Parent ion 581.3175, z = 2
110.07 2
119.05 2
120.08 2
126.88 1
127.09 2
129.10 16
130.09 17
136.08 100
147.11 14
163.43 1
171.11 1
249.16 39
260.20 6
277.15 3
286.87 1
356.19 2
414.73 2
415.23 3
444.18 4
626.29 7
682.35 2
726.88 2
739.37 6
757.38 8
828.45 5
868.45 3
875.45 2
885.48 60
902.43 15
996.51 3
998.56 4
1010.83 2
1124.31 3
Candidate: YLGPARDELK
Certainty: 0.99
Also possible: none close
Mods: none
Elemental formula: C52H84N14O16
Theoretical neutral mass: 1160.6190 Da
Precursor mass error: +1.3 ppm
Intensity explained: 84%
Backbone bonds with an ion: 5 of 9
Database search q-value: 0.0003
Protein: Class II fructose-1,6-bisphosphate aldolase (fba, A0A0B7GVL6)
Residues the ladder does not order: P4-E8
Fragment ions: y1 = 147.11, y2 = 260.20, y7 = 828.45, y7^2+ = 414.73, y8 = 885.48, y9 = 998.56, b2 = 277.15, b8 = 902.43, y1-H2O = 129.10, y1-NH3 = 130.09, y8-NH3 = 868.45, a2 = 249.16, PARDEL internal = 682.35, imm. Y = 136.08

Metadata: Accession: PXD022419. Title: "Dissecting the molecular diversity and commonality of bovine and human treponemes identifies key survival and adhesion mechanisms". Recorded for this sample: material: cell pellet. Protease for the digest: trypsin. Instrument used: Q Exactive.